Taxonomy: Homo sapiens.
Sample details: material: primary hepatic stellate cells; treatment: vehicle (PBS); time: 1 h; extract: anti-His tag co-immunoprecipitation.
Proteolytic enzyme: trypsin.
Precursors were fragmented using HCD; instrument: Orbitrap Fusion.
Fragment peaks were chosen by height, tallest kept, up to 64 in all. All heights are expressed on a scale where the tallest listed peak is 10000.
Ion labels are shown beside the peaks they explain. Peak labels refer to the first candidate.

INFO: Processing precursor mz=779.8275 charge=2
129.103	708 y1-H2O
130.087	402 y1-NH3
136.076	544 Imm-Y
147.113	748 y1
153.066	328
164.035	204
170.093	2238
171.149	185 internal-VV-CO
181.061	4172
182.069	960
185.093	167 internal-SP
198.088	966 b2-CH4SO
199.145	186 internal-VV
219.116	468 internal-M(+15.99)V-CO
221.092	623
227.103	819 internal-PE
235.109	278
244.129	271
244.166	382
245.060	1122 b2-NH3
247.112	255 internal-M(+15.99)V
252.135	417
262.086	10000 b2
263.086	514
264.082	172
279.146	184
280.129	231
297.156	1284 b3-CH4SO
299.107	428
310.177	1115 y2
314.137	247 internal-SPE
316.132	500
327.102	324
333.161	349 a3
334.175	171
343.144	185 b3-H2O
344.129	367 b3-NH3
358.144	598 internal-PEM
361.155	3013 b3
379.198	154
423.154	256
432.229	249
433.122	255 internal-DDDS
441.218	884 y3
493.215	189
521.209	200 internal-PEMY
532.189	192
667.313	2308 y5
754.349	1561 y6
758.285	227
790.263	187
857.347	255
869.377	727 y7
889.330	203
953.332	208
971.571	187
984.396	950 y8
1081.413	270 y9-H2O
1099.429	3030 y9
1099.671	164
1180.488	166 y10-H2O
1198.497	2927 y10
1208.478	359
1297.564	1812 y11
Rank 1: NM(+15.99)VVDDDSPEMYK
Posterior probability: 99%
Modifications: oxidation on M2 | Molecular formula: C64H99N15O26S2 | Monoisotopic mass: 1557.6327 Da | Error: +5.0 ppm | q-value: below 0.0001 | Organism: Homo sapiens | Neutral mass: 1557.640 Da